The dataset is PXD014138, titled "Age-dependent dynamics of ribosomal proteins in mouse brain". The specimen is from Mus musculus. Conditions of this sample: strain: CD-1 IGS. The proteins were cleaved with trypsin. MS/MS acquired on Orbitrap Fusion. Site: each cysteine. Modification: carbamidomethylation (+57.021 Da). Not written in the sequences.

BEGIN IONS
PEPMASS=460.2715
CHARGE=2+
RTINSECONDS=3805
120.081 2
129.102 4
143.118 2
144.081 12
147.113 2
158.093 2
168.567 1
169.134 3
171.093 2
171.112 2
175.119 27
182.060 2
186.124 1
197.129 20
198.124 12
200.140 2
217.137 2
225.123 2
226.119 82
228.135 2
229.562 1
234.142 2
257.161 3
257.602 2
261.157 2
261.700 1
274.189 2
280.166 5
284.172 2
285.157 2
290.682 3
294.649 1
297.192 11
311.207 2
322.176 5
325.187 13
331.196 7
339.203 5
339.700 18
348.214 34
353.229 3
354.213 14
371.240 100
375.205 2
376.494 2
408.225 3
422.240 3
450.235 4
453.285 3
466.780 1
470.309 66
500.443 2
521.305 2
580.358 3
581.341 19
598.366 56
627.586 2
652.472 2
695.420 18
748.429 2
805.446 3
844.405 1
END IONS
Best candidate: (pyro)-QLPQVPVR (99%)
Error: -0.3 ppm
Intensity explained: 84%
Backbone bonds with an ion: 6 of 7
Source protein: Regulating synaptic membrane exocytosis protein 1 (Rims1, Q99NE5)
Peak annotations: {"y1-NH3": 158.093, "y1": 175.119, "a2": 197.129, "int. PQ-CO": 198.124, "int. QV-CO": 200.140, "b2": 225.123, "int. PQ": 226.119, "int. QV": 228.135, "y2-NH3": 257.161, "y2": 274.189, "b3": 322.176, "int. PQV": 325.187, "int. LPQ": 339.203, "y6-NH3++": 339.700, "y6++": 348.214, "y3-H2O": 353.229, "y3-NH3": 354.213, "y3": 371.240, "a4": 422.240, "b4": 450.235, "y4-NH3": 453.285, "y4": 470.309, "int. PQVPV": 521.305, "y5-NH3": 581.341, "y5": 598.366, "y6": 695.420}